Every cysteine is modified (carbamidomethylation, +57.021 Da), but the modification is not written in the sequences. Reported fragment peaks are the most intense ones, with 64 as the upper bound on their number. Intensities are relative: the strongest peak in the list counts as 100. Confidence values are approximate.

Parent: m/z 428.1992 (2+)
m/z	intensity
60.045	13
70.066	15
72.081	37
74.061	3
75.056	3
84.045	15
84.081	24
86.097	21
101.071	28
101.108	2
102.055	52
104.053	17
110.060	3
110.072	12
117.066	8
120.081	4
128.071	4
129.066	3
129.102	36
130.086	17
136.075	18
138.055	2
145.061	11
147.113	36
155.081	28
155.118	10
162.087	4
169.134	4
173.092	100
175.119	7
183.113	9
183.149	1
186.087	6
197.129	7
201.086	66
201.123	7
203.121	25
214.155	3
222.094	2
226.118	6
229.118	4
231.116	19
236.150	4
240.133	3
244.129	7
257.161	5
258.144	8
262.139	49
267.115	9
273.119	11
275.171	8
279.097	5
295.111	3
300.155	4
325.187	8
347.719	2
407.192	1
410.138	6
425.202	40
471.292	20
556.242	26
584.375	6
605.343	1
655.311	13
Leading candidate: AEVMYDK
P(correct): 0.99
Modified residues: none; Mass error: -0.7 ppm; Share of listed intensity explained: 69%; Bonds covered: 5 of 6; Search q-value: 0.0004; Precursor neutral mass: 854.384 Da
Fragment assignments: imm(V) (72.081), imm(E-H2O) (84.045), imm(K-NH3) (84.081), imm(K) (101.108), imm(E) (102.055), imm(M) (104.053), y1-H2O (129.102), y1-NH3 (130.086), imm(Y) (136.075), y1 (147.113), a2 (173.092), b2 (201.086), internal EV-CO (201.123), internal VM-CO (203.121), internal EV (229.118), internal VM (231.116), y2-H2O (244.129), y2 (262.139), internal MY-CO (267.115), internal YD (279.097), internal MY (295.111), b3 (300.155), y3-H2O (407.192), internal MYD (410.138), y3 (425.202), y4 (556.242), y5 (655.311)

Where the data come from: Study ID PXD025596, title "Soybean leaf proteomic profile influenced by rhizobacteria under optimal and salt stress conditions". In terms of species, the sample is from Glycine max. Sample conditions: material: leaf; setting: growth chamber, vermiculite; time: 28 days after planting. The peptides come from proteins digested with trypsin. MS used: Q Exactive HF.